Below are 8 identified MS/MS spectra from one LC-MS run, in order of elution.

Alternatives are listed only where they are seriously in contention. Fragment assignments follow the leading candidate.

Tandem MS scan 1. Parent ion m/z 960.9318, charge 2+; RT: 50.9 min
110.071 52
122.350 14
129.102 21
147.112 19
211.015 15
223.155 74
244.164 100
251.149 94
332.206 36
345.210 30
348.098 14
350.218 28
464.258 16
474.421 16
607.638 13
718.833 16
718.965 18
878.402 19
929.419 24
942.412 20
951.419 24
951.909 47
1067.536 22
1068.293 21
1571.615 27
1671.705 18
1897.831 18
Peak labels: 147.112 (y1 +K); 244.164 (y2 +P); 345.210 (y3 +T); 251.149 (b2 +HL); 350.218 (b3 +V); 464.258 (b4 +N); 878.402 (b8); 129.102 (y1-H2O); 332.206 (b3-H2O); 223.155 (a2); 951.909 (precursor-H2O^2+); 110.071 (Imm-H)
Best candidate: HLVNNGNEYC[Carbamidomethyl]M[Oxidation]EVTPK
ID confidence: 90%
Theoretical neutral mass: 1919.8506 Da | Taxon: Marchantia polymorpha

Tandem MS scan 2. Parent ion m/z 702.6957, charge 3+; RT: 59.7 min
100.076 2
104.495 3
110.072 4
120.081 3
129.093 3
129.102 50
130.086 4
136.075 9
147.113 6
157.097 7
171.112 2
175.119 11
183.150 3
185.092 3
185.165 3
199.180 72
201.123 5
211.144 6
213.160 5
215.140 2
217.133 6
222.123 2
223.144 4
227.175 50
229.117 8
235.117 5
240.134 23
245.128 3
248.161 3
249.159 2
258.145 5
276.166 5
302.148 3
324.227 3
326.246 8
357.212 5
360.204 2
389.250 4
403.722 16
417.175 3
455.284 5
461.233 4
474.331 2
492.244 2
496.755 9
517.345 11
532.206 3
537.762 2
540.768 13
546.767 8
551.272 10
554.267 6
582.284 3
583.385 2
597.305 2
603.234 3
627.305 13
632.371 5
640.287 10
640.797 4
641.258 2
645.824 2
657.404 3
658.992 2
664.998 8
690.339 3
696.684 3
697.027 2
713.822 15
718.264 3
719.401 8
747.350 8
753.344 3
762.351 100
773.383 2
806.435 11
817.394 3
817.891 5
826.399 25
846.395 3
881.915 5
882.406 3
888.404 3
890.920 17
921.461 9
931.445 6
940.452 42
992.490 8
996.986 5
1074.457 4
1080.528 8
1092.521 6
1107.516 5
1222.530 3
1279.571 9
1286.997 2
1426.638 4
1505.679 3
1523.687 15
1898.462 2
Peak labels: 175.119 (y1 +R); 276.166 (y2 +T); 389.250 (y3 +I); 517.345 (y4 +K); 632.371 (y5 +D); 719.401 (y6 +S); 360.204 (y6^2+); 806.435 (y7 +S); 403.722 (y7^2+); 921.461 (y8 +D); 461.233 (y8^2+); 992.490 (y9 +A); 496.755 (y9^2+); 1107.516 (y10 +D); 554.267 (y10^2+); 1279.571 (y12 +GD); 640.287 (y12^2+); 1426.638 (y13 +F); 713.822 (y13^2+); 1523.687 (y14 +P); 762.351 (y14^2+); 826.399 (y15^2+ +K); 890.920 (y16^2+ +E); 940.452 (y17^2+ +V); 627.305 (y17^3+); 996.986 (y18^2+ +I); 664.998 (y18^3+); 227.175 (b2 +LI); 326.246 (b3 +V); 455.284 (b4 +E); 583.385 (b5 +K); 1505.679 (y14-H2O); 753.344 (y14-H2O^2+); 817.394 (y15-H2O^2+); 817.891 (y15-NH3^2+); 881.915 (y16-H2O^2+); 882.406 (y16-NH3^2+); 931.445 (y17-H2O^2+); 199.180 (a2); 696.684 (precursor-H2O^3+); 697.027 (precursor-NH3^3+); 185.165 (internal-IV-CO); 201.123 (internal-VE-CO); 213.160 (internal-IV); 215.140 (internal-IT); 217.133 (internal-PF-CO); 229.117 (internal-VE); 240.134 (internal-EK-H2O); 245.128 (internal-PF); 258.145 (internal-EK); 302.148 (internal-PFG); 357.212 (internal-VEK); 417.175 (internal-PFGD); 532.206 (internal-PFGDD); 120.081 (Imm-F)
Best candidate: LIVEKPFGDDADSSDKITR
ID confidence: 99%
Theoretical neutral mass: 2105.0641 Da

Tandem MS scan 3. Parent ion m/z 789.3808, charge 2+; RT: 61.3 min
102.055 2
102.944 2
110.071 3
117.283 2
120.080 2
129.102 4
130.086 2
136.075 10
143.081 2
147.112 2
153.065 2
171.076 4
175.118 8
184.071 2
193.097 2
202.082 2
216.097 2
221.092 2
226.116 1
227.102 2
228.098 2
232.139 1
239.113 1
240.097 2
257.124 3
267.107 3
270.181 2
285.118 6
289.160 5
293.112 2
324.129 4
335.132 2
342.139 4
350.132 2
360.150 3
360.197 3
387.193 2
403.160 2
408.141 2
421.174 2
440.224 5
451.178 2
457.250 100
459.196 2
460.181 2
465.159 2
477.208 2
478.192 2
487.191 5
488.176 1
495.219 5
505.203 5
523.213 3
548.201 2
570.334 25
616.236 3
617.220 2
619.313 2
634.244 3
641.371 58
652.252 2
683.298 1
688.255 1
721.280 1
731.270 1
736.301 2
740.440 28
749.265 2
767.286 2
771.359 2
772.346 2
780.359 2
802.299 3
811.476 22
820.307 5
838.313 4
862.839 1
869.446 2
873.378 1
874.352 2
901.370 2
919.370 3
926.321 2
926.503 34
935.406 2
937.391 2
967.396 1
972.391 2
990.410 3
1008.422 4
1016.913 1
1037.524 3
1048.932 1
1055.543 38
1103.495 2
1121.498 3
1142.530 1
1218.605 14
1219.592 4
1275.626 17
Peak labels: 175.118 (y1 +R); 232.139 (y2 +G); 289.160 (y3 +G); 360.197 (y4 +A); 457.250 (y5 +P); 570.334 (y6 +L); 641.371 (y7 +A); 740.440 (y8 +V); 811.476 (y9 +A); 926.503 (y10 +D); 1055.543 (y11 +E); 1218.605 (y12 +Y); 1275.626 (y13 +G); 202.082 (b3 +GGS); 360.150 (b5 +TG); 523.213 (b6 +Y); 652.252 (b7 +E); 767.286 (b8 +D); 838.313 (b9 +A); 937.391 (b10 +V); 1008.422 (b11 +A); 1121.498 (b12 +L); 440.224 (y5-NH3); 184.071 (b3-H2O); 285.118 (b4-H2O); 342.139 (b5-H2O); 505.203 (b6-H2O); 634.244 (b7-H2O); 749.265 (b8-H2O); 820.307 (b9-H2O); 919.370 (b10-H2O); 990.410 (b11-H2O); 1103.495 (b12-H2O); 495.219 (a6); 193.097 (internal-GY-CO); 221.092 (internal-GY); 226.116 (internal-PAG); 293.112 (internal-YE); 350.132 (internal-GYE); 408.141 (internal-YED); 451.178 (internal-TGYE); 465.159 (internal-GYED); 102.055 (Imm-E); 136.075 (Imm-Y)
Best candidate: GGSTGYEDAVALPAGGR
ID confidence: 99%
Theoretical neutral mass: 1576.7481 Da | Taxon: Marchantia polymorpha

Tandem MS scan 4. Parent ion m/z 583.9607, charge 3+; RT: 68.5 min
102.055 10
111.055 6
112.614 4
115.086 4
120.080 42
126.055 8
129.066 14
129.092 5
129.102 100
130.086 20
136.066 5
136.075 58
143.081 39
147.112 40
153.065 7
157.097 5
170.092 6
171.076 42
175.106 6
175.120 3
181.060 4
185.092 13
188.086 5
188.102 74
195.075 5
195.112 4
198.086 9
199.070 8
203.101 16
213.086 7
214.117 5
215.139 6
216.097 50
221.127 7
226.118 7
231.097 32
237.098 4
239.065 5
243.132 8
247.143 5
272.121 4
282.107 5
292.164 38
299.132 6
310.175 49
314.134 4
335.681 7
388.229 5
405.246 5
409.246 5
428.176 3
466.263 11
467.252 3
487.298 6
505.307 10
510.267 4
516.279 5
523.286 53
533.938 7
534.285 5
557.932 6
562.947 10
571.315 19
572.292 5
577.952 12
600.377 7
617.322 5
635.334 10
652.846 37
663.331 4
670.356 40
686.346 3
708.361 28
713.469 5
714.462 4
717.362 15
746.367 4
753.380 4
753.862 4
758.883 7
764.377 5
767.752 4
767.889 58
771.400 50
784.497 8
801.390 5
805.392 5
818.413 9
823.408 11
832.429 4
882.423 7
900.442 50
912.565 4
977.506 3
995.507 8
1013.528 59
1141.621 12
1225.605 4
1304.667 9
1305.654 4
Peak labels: 147.112 (y1 +K); 310.175 (y2 +Y); 409.246 (y3 +V); 466.263 (y4 +G); 523.286 (y5 +G); 670.356 (y6 +F); 335.681 (y6^2+); 771.400 (y7 +T); 900.442 (y8 +E); 1013.528 (y9 +L); 1141.621 (y10 +K); 571.315 (y10^2+); 652.846 (y11^2+ +Y); 717.362 (y12^2+ +E); 767.889 (y13^2+ +T); 818.413 (y14^2+ +T); 216.097 (b2 +NT); 129.102 (y1-H2O); 130.086 (y1-NH3); 292.164 (y2-H2O); 995.507 (y9-H2O); 708.361 (y12-H2O^2+); 758.883 (y13-H2O^2+); 198.086 (b2-H2O); 199.070 (b2-NH3); 299.132 (b3-H2O); 428.176 (b4-H2O); 188.102 (a2); 577.952 (precursor-H2O^3+); 157.097 (internal-GV); 175.106 (internal-TT-CO); 185.092 (internal-TT-H2O); 203.101 (internal-TT); 213.086 (internal-TE-H2O); 214.117 (internal-GGV); 215.139 (internal-LE-CO); 231.097 (internal-TE); 243.132 (internal-LE); 405.246 (internal-YKL); 102.055 (Imm-E); 120.080 (Imm-F); 136.075 (Imm-Y)
Best candidate: NTTEYKLETFGGVYK
ID confidence: 99%
Theoretical neutral mass: 1748.8621 Da

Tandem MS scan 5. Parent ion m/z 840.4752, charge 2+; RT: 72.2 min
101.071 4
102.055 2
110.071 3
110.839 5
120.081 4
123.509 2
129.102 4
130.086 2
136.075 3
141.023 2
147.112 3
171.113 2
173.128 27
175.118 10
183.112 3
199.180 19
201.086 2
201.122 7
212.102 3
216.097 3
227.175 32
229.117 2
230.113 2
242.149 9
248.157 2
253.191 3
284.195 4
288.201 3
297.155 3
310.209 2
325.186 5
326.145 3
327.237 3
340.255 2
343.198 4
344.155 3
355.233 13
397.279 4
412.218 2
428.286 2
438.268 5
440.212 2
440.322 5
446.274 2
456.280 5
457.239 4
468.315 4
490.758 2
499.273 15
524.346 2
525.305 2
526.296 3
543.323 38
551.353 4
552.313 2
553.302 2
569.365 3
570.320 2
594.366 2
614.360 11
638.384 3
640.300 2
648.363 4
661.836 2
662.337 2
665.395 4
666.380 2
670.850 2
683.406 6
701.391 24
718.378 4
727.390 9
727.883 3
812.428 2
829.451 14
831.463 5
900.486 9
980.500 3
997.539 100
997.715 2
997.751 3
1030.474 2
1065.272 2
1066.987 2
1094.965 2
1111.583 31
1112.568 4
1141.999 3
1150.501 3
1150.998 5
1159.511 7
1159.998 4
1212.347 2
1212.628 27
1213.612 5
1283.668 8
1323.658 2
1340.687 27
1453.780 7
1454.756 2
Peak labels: 175.118 (y1 +R); 288.201 (y2 +I); 446.274 (y4 +GT); 543.323 (y5 +P); 614.360 (y6 +A); 701.391 (y7 +S); 829.451 (y8 +Q); 900.486 (y9 +A); 997.539 (y10 +P); 499.273 (y10^2+); 1111.583 (y11 +N); 1212.628 (y12 +T); 1283.668 (y13 +A); 1340.687 (y14 +G); 670.850 (y14^2+); 1453.780 (y15 +I); 727.390 (y15^2+); 227.175 (b2 +LL); 340.255 (b3 +I); 397.279 (b4 +G); 468.315 (b5 +A); 569.365 (b6 +T); 683.406 (b7 +N); 526.296 (y5-NH3); 812.428 (y8-NH3); 490.758 (y10-NH3^2+); 1323.658 (y14-NH3); 661.836 (y14-H2O^2+); 662.337 (y14-NH3^2+); 718.378 (y15-H2O^2+); 551.353 (b6-H2O); 665.395 (b7-H2O); 666.380 (b7-NH3); 199.180 (a2); 440.322 (a5); 831.463 (precursor-H2O^2+); 171.113 (internal-IG); 212.102 (internal-NP); 216.097 (internal-TN); 230.113 (internal-GAT); 242.149 (internal-IGA); 284.195 (internal-LIG); 297.155 (internal-PAQ); 343.198 (internal-IGAT); 344.155 (internal-GATN); 355.233 (internal-LIGA); 101.071 (Imm-Q)
Best candidate: LLIGATNPAQSAPGTIR
ID confidence: 99%
Theoretical neutral mass: 1678.9366 Da

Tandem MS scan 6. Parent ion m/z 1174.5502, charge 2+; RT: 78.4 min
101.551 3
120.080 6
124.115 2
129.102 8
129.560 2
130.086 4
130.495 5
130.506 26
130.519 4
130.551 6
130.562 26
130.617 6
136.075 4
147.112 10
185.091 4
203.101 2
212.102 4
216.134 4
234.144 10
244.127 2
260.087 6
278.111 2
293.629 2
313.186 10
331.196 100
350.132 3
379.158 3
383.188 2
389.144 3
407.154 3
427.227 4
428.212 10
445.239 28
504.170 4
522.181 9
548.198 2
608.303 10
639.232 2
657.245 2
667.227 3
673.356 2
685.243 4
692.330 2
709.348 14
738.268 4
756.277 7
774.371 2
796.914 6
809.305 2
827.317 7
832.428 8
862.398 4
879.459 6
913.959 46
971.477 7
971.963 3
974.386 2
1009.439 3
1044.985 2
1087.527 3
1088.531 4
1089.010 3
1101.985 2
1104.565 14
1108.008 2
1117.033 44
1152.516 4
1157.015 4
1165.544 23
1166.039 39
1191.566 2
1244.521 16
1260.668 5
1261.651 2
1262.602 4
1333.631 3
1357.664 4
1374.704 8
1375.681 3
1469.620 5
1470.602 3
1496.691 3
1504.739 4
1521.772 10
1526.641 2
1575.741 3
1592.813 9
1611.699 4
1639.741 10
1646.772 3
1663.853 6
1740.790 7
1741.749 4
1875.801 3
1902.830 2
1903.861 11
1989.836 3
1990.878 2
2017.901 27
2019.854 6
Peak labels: 147.112 (y1 +K); 234.144 (y2 +S); 331.196 (y3 +P); 445.239 (y4 +N); 608.303 (y5 +Y); 709.348 (y6 +T); 879.459 (y8 +GL); 1104.565 (y10 +PQ); 1260.668 (y11 +R); 1374.704 (y12 +N); 1521.772 (y13 +F); 1592.813 (y14 +A); 796.914 (y14^2+); 1663.853 (y15 +A); 832.428 (y15^2+); 913.959 (y16^2+ +Y); 971.477 (y17^2+ +D); 1088.531 (y19^2+ +SF); 1117.033 (y20^2+ +G); 260.087 (b3 +DGS); 407.154 (b4 +F); 522.181 (b5 +D); 685.243 (b6 +Y); 756.277 (b7 +A); 827.317 (b8 +A); 974.386 (b9 +F); 1244.521 (b11 +NR); 1639.741 (b15); 1740.790 (b16 +T); 1903.861 (b17 +Y); 2017.901 (b18 +N); 129.102 (y1-H2O); 130.086 (y1-NH3); 216.134 (y2-H2O); 313.186 (y3-H2O); 427.227 (y4-H2O); 428.212 (y4-NH3); 692.330 (y6-NH3); 1087.527 (y10-NH3); 1504.739 (y13-NH3); 389.144 (b4-H2O); 504.170 (b5-H2O); 667.227 (b6-H2O); 738.268 (b7-H2O); 809.305 (b8-H2O); 379.158 (a4); 657.245 (a6); 1165.544 (precursor-H2O^2+); 1166.039 (precursor-NH3^2+); 185.091 (internal-PS); 212.102 (internal-NP); 278.111 (internal-YN); 350.132 (internal-SFD); 120.080 (Imm-F); 136.075 (Imm-Y)
Best candidate: DGSFDYAAFNRPQGLTYNPSK
ID confidence: 99%
Theoretical neutral mass: 2347.0869 Da

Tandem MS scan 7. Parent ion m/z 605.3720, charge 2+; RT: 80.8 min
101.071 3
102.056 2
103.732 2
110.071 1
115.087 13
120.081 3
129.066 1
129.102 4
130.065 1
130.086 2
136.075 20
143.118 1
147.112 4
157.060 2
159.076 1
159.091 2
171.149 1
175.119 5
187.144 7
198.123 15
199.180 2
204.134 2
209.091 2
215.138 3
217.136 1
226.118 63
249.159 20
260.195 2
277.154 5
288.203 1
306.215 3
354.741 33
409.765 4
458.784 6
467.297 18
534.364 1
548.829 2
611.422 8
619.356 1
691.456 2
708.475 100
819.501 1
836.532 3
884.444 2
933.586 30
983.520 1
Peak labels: 175.119 (y1 +R); 288.203 (y2 +I); 611.422 (y5 +PLL); 306.215 (y5^2+); 708.475 (y6 +P); 354.741 (y6^2+); 836.532 (y7 +Q); 933.586 (y8 +P); 467.297 (y8^2+); 548.829 (y9^2+ +Y); 277.154 (b2 +LY); 819.501 (y7-NH3); 458.784 (y8-NH3^2+); 249.159 (a2); 198.123 (internal-PQ-CO); 226.118 (internal-PQ); 534.364 (internal-PPLLI); 101.071 (Imm-Q); 136.075 (Imm-Y)
Best candidate: LYPQPPLLIR
ID confidence: 99%
Theoretical neutral mass: 1208.7281 Da | Taxon: Marchantia polymorpha

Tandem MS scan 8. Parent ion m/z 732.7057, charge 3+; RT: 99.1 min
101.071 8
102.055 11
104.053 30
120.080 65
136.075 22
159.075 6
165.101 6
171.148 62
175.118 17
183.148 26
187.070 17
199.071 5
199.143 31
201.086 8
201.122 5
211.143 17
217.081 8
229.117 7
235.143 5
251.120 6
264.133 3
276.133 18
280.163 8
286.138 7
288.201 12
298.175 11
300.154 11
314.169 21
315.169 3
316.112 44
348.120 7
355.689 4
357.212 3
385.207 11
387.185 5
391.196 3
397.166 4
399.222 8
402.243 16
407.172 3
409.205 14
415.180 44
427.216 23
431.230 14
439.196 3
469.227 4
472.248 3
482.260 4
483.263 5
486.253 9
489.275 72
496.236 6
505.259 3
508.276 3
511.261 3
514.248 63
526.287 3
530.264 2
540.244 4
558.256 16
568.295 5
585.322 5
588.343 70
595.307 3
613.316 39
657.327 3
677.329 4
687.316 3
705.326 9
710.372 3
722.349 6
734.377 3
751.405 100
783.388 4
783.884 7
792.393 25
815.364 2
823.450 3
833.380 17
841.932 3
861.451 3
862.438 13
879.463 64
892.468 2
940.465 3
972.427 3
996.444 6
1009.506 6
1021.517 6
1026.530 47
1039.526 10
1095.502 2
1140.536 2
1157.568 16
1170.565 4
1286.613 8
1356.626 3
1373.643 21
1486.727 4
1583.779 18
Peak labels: 175.118 (y1 +R); 288.201 (y2 +L); 402.243 (y3 +N); 489.275 (y4 +S); 588.343 (y5 +V); 751.405 (y6 +Y); 879.463 (y7 +Q); 1026.530 (y8 +F); 1157.568 (y9 +M); 1286.613 (y10 +E); 1373.643 (y11 +S); 1486.727 (y12 +L); 1583.779 (y13 +P); 792.393 (y13^2+); 841.932 (y14^2+ +V); 199.143 (b2 +VV); 314.169 (b3 +D); 385.207 (b4 +A); 514.248 (b5 +E); 613.316 (b6 +V); 710.372 (b7 +P); 823.450 (b8 +L); 1039.526 (b10 +SE); 1170.565 (b11 +M); 472.248 (y4-NH3); 734.377 (y6-NH3); 861.451 (y7-H2O); 862.438 (y7-NH3); 431.230 (y7-H2O^2+); 1009.506 (y8-NH3); 505.259 (y8-NH3^2+); 1140.536 (y9-NH3); 1356.626 (y11-NH3); 783.388 (y13-H2O^2+); 783.884 (y13-NH3^2+); 496.236 (b5-H2O); 595.307 (b6-H2O); 892.468 (b9-H2O); 1021.517 (b10-H2O); 171.148 (a2); 357.212 (a4); 486.253 (a5); 585.322 (a6); 159.075 (internal-DA-CO); 183.148 (internal-PL-CO); 187.070 (internal-DA); 199.071 (internal-SE-H2O); 201.086 (internal-AE); 201.122 (internal-LS); 211.143 (internal-PL); 217.081 (internal-SE); 229.117 (internal-EV); 276.133 (internal-FQ); 280.163 (internal-PLS-H2O); 286.138 (internal-VDA); 298.175 (internal-PLS); 300.154 (internal-AEV); 316.112 (internal-DAE); 348.120 (internal-SEM); 391.196 (internal-QYV); 407.172 (internal-MFQ); 415.180 (internal-VDAE); 427.216 (internal-PLSE); 439.196 (internal-FQY); 558.256 (internal-PLSEM); 705.326 (internal-PLSEMF); 101.071 (Imm-Q); 102.055 (Imm-E); 104.053 (Imm-M); 120.080 (Imm-F); 136.075 (Imm-Y)
Best candidate: VVDAEVPLSEMFQYVSNLR
ID confidence: 99%
Theoretical neutral mass: 2195.0933 Da | Taxon: Marchantia polymorpha

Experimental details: The sample originates from Marchantia polymorpha. Recorded for this sample: run type: fraction series; material: thallus with rhizoids; pooled conditions: Tak-1, Tak-2, Mpfer-1, Mpmri-1; extract: strong cation exchange fractionation; fraction: SCX fraction 8. Peptides were produced with trypsin as the protease. Which instrument and fragmentation? Q Exactive Plus and HCD.